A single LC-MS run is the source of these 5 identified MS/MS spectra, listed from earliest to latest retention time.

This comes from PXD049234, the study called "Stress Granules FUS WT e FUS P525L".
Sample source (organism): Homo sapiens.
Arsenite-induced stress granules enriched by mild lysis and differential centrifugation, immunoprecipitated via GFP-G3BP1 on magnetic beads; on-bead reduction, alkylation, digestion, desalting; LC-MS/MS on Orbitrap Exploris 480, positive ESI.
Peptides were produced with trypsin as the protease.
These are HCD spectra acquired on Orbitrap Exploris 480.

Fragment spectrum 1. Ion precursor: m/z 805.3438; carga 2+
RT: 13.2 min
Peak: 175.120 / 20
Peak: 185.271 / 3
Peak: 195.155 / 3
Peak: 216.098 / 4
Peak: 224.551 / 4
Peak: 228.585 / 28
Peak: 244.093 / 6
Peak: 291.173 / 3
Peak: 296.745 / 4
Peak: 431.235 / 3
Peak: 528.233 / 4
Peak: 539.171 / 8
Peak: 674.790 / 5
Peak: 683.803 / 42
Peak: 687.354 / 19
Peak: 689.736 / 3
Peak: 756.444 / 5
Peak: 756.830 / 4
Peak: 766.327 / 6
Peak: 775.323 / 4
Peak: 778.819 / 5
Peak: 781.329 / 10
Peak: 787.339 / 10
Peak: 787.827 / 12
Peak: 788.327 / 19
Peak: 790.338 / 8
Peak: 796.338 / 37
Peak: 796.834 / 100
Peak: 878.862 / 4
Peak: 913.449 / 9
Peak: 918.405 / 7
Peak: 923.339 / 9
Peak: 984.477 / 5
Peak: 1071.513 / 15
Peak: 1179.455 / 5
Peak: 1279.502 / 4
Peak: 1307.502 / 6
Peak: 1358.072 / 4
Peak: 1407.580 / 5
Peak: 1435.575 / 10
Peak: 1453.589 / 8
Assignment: NEGSESAPEGQAQQR with a sodium ion in place of a proton (+21.982 Da); the site is not settled
Reliability: 0.90
Other candidates: nothing close
Protein's organism: Homo sapiens
Annotated peaks: 175.120 -> y1; 216.098 -> a2; 244.093 -> b2; 431.235 -> y3; 539.171 -> b5; 674.790 -> y13-H2O²⁺; 683.803 -> y13²⁺; 687.354 -> y6; 796.338 -> p-H2O²⁺; 796.834 -> p-NH3²⁺; 913.449 -> y8; 923.339 -> b9; 984.477 -> y9; 1071.513 -> y10; 1179.455 -> b12; 1307.502 -> b13; 1407.580 -> a14; 1435.575 -> b14

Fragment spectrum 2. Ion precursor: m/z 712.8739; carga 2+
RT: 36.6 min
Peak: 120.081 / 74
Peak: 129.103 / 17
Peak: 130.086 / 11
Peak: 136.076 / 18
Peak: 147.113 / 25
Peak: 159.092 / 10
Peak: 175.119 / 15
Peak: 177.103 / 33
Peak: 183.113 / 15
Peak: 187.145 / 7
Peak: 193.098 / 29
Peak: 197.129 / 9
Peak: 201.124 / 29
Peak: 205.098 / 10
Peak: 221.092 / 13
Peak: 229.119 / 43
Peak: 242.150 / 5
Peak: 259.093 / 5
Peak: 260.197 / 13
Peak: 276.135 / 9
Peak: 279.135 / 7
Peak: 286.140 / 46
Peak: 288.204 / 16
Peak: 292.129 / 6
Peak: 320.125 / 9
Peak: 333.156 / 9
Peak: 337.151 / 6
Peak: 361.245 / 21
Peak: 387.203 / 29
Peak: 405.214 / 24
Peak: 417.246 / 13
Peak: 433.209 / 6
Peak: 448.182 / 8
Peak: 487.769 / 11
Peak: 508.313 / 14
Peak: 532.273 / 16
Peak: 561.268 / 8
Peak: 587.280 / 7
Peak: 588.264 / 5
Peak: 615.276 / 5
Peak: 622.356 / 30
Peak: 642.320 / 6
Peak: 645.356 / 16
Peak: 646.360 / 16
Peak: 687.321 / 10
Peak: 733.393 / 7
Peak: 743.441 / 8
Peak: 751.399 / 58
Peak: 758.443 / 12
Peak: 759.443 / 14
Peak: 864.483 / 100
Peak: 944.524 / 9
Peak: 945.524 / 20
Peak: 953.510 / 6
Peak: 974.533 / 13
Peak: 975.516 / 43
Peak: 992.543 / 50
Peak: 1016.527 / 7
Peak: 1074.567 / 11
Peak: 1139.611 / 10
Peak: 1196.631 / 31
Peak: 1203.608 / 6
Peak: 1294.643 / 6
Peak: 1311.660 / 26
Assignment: LN(+0.98)GFQLENFTLK
Reliability: 0.99
Other candidates: nothing close
Matched intensity: 68%; Cleavages seen: 11 of 11; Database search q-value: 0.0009; Protein's organism: Homo sapiens
Annotated peaks: 120.081 -> F immonium; 129.103 -> y1-H2O; 130.086 -> y1-NH3; 147.113 -> y1; 177.103 -> int GF-CO; 201.124 -> a2; 205.098 -> int GF; 229.119 -> b2; 242.150 -> int QL; 260.197 -> y2; 276.135 -> int FQ; 286.140 -> b3; 320.125 -> int N(+0.98)GF; 333.156 -> int GFQ; 361.245 -> y3; 405.214 -> a4; 433.209 -> b4; 448.182 -> int N(+0.98)GFQ; 487.769 -> y8-H2O²⁺; 508.313 -> y4; 561.268 -> b5; 622.356 -> y5; 733.393 -> y6-H2O; 751.399 -> y6; 864.483 -> y7; 974.533 -> y8-H2O; 975.516 -> y8-NH3; 992.543 -> y8; 1139.611 -> y9; 1196.631 -> y10; 1294.643 -> y11-NH3; 1311.660 -> y11

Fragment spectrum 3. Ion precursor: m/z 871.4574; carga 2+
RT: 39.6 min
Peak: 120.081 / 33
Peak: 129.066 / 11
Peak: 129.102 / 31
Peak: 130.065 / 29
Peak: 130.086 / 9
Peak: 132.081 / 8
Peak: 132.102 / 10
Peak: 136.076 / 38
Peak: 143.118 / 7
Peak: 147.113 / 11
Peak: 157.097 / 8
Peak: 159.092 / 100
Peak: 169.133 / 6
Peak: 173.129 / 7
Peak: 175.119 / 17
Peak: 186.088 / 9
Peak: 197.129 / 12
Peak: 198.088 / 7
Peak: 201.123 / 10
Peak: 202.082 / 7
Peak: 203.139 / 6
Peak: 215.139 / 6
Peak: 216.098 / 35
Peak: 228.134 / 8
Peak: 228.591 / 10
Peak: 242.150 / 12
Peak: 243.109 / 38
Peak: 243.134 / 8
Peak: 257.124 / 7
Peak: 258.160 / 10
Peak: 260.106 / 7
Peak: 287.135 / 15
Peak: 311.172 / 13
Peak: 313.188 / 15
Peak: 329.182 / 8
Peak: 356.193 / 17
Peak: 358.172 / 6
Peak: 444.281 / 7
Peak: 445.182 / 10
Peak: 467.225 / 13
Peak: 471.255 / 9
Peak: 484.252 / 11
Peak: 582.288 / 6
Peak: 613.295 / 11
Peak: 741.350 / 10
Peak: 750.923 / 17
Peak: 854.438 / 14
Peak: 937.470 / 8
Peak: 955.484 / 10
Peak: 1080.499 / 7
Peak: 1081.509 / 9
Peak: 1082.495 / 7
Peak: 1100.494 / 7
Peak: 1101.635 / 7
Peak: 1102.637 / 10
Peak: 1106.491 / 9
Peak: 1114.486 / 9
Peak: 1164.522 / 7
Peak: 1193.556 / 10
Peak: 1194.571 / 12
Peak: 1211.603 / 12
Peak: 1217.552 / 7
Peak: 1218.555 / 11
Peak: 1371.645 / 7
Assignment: GGQLQEQLTQQLSQAL
Reliability: 0.99
Other candidates: nothing close
Matched intensity: 28%; Cleavages seen: 10 of 15; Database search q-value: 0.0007; Protein's organism: Homo sapiens
Annotated peaks: 132.102 -> y1; 203.139 -> y2; 243.109 -> b3; 287.135 -> int SQA; 311.172 -> int QLS-H2O; 313.188 -> y3-H2O; 329.182 -> int QLS; 356.193 -> b4; 358.172 -> int TQQ; 467.225 -> b5-NH3; 471.255 -> int QLTQ; 484.252 -> b5; 613.295 -> b6; 741.350 -> b7; 854.438 -> b8; 937.470 -> b9-H2O; 955.484 -> b9; 1194.571 -> b11-NH3; 1211.603 -> b11

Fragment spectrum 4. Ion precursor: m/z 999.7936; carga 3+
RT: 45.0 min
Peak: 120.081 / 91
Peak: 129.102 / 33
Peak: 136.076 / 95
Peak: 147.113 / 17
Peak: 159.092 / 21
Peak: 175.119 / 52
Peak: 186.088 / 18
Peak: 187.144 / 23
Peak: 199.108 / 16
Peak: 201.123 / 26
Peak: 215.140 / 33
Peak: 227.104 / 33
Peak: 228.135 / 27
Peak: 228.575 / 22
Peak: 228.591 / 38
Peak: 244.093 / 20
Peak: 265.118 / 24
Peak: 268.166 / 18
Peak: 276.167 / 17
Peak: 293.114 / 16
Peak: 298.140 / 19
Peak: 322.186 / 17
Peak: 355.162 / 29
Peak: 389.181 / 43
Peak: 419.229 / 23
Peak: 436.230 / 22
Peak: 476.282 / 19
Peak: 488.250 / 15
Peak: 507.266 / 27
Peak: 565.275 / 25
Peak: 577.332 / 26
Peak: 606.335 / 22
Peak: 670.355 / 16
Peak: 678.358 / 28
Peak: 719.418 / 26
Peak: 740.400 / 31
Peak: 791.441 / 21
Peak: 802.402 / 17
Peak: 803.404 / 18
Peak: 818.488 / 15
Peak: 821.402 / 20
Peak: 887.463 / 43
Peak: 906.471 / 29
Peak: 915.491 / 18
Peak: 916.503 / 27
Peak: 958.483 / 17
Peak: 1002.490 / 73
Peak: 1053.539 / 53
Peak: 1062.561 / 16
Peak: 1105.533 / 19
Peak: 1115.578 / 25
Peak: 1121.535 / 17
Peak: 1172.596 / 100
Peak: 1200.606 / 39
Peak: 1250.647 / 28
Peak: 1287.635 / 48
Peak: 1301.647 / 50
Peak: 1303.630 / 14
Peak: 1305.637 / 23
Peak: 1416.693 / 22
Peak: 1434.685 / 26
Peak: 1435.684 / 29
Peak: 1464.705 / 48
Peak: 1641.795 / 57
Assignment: EYGSTSSIDVQGMPEQSFFDILNEFR at M+1
Reliability: 0.90
Other candidates: nothing close
Matched intensity: 33%; Cleavages seen: 11 of 25; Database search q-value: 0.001; Protein's organism: Homo sapiens
Annotated peaks: 120.081 -> F immonium; 136.076 -> Y immonium; 175.119 -> y1; 265.118 -> a2; 293.114 -> b2; 322.186 -> y2; 355.162 -> int PEQ; 565.275 -> y4; 678.358 -> y5; 791.441 -> y6; 821.402 -> y13²⁺; 906.471 -> y7; 1053.539 -> y8; 1200.606 -> y9; 1287.635 -> y10; 1641.795 -> y13

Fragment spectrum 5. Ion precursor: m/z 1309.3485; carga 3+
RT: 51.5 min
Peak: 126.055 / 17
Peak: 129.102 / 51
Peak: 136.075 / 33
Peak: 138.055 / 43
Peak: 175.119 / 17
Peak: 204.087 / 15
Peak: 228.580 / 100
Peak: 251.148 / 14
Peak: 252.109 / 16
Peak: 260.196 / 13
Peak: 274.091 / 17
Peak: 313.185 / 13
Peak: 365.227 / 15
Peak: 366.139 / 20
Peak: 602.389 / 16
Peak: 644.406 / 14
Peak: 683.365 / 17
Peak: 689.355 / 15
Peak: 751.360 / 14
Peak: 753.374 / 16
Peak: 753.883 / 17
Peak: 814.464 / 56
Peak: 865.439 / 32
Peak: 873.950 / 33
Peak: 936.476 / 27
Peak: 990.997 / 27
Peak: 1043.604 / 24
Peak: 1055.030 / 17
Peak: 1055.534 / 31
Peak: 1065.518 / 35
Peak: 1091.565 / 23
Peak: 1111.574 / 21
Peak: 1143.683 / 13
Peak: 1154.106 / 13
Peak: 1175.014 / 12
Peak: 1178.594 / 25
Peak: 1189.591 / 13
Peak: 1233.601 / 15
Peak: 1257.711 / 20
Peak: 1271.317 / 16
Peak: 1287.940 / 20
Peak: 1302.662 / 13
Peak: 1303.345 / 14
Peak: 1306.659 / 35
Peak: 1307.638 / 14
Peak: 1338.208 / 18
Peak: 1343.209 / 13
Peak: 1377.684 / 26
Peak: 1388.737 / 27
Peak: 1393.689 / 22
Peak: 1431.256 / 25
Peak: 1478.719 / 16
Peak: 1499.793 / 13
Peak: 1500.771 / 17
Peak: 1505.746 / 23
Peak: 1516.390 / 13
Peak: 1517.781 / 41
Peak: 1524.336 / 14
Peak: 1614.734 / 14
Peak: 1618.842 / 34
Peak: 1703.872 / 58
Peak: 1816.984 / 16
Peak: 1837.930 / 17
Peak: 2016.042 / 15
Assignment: KVHEEEIAELQAQIQYAQISVEMDVTKPDLSAALK at M+1
Reliability: 0.99
Other candidates: nothing close
Matched intensity: 58%; Cleavages seen: 21 of 34; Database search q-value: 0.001; Protein's organism: Homo sapiens
Annotated peaks: 129.102 -> y1-H2O; 136.075 -> Y immonium; 260.196 -> y2; 313.185 -> int LQA; 365.227 -> b3; 602.389 -> y6; 689.355 -> b12²⁺; 753.374 -> b13²⁺; 814.464 -> y8; 865.439 -> b7; 873.950 -> b15²⁺; 936.476 -> b8; 990.997 -> b17²⁺; 1043.604 -> y10; 1055.030 -> b18²⁺; 1055.534 -> b18²⁺ isotope; 1065.518 -> b9; 1111.574 -> b19²⁺; 1154.106 -> y21²⁺; 1178.594 -> b10; 1257.711 -> y12; 1303.345 -> p-NH3³⁺; 1306.659 -> b11; 1377.684 -> b12; 1388.737 -> y13; 1499.793 -> y14-H2O; 1500.771 -> y14-NH3; 1505.746 -> b13; 1517.781 -> y14; 1618.842 -> b14; 1703.872 -> y16; 1816.984 -> y17; 2016.042 -> y19